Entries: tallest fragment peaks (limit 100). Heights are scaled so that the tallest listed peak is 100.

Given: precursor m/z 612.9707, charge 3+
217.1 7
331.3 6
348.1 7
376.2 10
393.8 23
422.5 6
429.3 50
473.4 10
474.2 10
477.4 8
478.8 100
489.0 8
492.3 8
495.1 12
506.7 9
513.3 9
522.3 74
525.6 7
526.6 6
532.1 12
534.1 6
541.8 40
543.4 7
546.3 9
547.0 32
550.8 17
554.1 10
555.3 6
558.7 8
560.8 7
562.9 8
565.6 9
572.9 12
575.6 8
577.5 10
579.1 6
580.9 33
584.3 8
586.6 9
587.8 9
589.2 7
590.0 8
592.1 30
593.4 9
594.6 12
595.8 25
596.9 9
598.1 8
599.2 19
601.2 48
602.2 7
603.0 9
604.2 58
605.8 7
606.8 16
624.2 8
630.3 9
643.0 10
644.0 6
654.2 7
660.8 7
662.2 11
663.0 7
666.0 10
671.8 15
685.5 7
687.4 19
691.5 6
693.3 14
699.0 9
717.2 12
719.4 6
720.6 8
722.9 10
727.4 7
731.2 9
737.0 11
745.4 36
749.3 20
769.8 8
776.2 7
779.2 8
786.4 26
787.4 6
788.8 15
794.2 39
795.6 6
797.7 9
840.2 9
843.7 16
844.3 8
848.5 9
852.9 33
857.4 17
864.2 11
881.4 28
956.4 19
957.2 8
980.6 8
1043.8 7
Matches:
1) [TMT6plex]-ASNAGGVAVSGLEM[Oxidation]SQN [99%]
PTMs: a TMT 6/10/11-plex tag on the N-terminus and oxidation on M14
Theoretical neutral mass: 1835.8886 Da
Error: +0.9 ppm
Cleavages seen: 12 of 16
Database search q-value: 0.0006
Fragment matches: y3 (348.1), b8++ (429.3), a3 (474.2), b9++ (478.8), y4 (495.1), b10-H2O++ (513.3), b10++ (522.3), b11-H2O++ (541.8), b11++ (550.8), y5 (624.2), b5 (630.3), b13++ (671.8), b6 (687.4), b14++ (745.4), y7-H2O (776.2), b7 (786.4), b7 13C (787.4), b15++ (788.8), y7 (794.2), b16++ (852.9), b8 (857.4), y8 (881.4), b9 (956.4)

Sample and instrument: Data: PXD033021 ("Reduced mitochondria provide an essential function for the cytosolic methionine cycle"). The sample under study is from Paratrimastix pyriformis. Recorded for this sample: material: cells; tmt channels: differential centrifugation subcellular fractions (LOPIT). The sample was digested using trypsin. Which instrument and fragmentation? Orbitrap Fusion and CID. MS2 resolution: low (0.5 m/z tolerance).